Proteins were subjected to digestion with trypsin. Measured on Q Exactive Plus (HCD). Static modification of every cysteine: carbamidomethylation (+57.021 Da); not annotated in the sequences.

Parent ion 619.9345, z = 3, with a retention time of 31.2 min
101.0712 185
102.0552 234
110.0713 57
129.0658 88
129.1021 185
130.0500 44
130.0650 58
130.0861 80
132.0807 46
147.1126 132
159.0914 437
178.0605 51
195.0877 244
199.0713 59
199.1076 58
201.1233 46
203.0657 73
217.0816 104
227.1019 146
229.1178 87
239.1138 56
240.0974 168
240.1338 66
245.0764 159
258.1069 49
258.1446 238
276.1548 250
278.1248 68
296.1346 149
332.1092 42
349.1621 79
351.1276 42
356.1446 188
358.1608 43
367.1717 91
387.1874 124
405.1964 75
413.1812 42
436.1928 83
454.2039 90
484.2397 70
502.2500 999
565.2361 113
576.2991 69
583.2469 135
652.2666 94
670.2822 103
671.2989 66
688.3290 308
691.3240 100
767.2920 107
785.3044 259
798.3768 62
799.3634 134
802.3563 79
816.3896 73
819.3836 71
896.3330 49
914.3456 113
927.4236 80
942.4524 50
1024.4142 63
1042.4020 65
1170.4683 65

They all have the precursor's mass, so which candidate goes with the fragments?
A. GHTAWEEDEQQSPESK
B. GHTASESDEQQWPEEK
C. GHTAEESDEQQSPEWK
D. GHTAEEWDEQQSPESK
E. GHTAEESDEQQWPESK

GHTASESDEQQWPEEK, candidate B. Matched b and y ion counts: 4 for A, 16 for B, 4 for C, 4 for D and 4 for E.

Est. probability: 0.99
Interpreted peaks: 101.0712 immonium Q | 102.0552 immonium E | 110.0713 immonium H | 129.1021 y1-H2O | 130.0861 y1-NH3 | 147.1126 y1 | 159.0914 immonium W | 195.0877 b2 | 199.0713 int. SE-H2O | 199.1076 int. PE-CO | 203.0657 int. SD | 217.0816 int. SE | 227.1019 int. PE | 239.1138 int. HT | 240.0974 int. EQ-H2O | 245.0764 int. DE | 258.1069 int. EQ | 258.1446 y2-H2O | 276.1548 y2 | 278.1248 b3-H2O | 296.1346 b3 | 332.1092 int. ESD | 349.1621 b4-H2O | 356.1446 int. PEE | 367.1717 b4 | 387.1874 y3-H2O | 405.1964 y3 | 413.1812 int. WPE | 436.1928 b5-H2O | 454.2039 b5 | 484.2397 y4-H2O | 502.2500 y4 | 565.2361 b6-H2O | 583.2469 b6 | 652.2666 b7-H2O | 670.2822 b7 | 671.2989 y5-NH3 | 688.3290 y5 | 767.2920 b8-H2O | 785.3044 b8 | 798.3768 y6-H2O | 799.3634 y6-NH3 | 816.3896 y6 | 896.3330 b9-H2O | 914.3456 b9 | 927.4236 y7-NH3 | 1042.4020 b10 | 1170.4683 b11
Looks chimeric with: IDEIKNDNVQDTAEQK, 3+, precursor 620.64. Ions: 229.1178 b2 | 358.1608 b3 | 576.2991 y5 | 691.3240 y6 | 819.3836 y7 | 942.4524 b8